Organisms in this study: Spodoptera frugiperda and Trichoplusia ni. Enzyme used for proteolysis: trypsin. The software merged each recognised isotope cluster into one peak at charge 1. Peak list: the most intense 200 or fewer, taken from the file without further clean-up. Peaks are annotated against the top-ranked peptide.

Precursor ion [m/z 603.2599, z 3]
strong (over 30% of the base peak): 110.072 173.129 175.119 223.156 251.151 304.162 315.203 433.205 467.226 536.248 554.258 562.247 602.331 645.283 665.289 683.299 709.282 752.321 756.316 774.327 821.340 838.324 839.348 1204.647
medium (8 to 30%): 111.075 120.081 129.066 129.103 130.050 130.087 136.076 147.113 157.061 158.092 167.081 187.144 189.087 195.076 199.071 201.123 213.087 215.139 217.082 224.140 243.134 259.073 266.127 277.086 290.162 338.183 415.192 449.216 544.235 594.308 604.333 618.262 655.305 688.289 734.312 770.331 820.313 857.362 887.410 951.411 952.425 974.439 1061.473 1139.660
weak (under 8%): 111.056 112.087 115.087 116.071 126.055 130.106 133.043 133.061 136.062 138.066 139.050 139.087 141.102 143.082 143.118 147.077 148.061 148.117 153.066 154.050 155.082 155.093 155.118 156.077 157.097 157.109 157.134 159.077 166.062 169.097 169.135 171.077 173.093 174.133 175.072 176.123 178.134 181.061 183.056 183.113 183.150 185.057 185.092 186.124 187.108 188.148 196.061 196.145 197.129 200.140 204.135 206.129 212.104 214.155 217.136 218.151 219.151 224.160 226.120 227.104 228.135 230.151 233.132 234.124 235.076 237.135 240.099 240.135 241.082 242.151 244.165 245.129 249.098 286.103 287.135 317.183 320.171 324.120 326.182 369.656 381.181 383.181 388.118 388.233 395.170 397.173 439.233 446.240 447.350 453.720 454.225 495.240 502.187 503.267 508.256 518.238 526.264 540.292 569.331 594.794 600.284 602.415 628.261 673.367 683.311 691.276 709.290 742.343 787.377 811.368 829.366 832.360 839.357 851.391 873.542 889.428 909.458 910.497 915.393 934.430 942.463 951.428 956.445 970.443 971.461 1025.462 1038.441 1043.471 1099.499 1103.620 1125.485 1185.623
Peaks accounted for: y1 175.119; y2 304.162; y3 433.205; y4 562.247; y5 709.282; y6 838.324; y7 951.411; y8 1038.441; y9 1125.485; b2 251.151; b3 338.183; b4 467.226; b5 554.258; b6 683.299; b7 770.331; b8 857.362; b9 970.443; b10 1099.499; b12(2+) 688.289; y1-H2O 157.109; y1-NH3 158.092; y2-NH3 287.135; y3-H2O 415.192; y4-H2O 544.235; y5-CH4SO 645.283; y5-H2O 691.276; y6-CH4SO 774.327; y6-H2O 820.313; y7-CH4SO 887.410; y8-CH4SO 974.439; y9-CH4SO 1061.473; b3-H2O 320.171; b4-H2O 449.216; b5-H2O 536.248; b6-H2O 665.289; b7-H2O 752.321; b8-H2O 839.357; a2 223.156; a4 439.233; a5 526.264; a6 655.305; a8 829.366; internal SS-CO 147.077; internal SS-H2O 157.061; internal LS-CO 173.129; internal SS 175.072; internal LS-H2O 183.113; internal SE-CO 189.087; internal SE-H2O 199.071; internal LS 201.123; internal LE-CO 215.139; internal SE 217.082; internal LE 243.134; internal EM(ox)-H2O 259.073; internal EM(ox) 277.086; immonium H 110.072; immonium R-NH3 112.087; immonium H isotope 111.075; internal LS-CO isotope 174.133; y1 isotope 176.123; a2 isotope 224.160
Best hit: HLSESESSLEM(ox)EEER [0.99]
Modified residues: oxidation on M11; Elemental formula: C71H114N20O33S; Theoretical neutral mass: 1806.7578 Da; Error: +0.0 ppm; Explained intensity: 58%; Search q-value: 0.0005; Observed mass: 1806.758 Da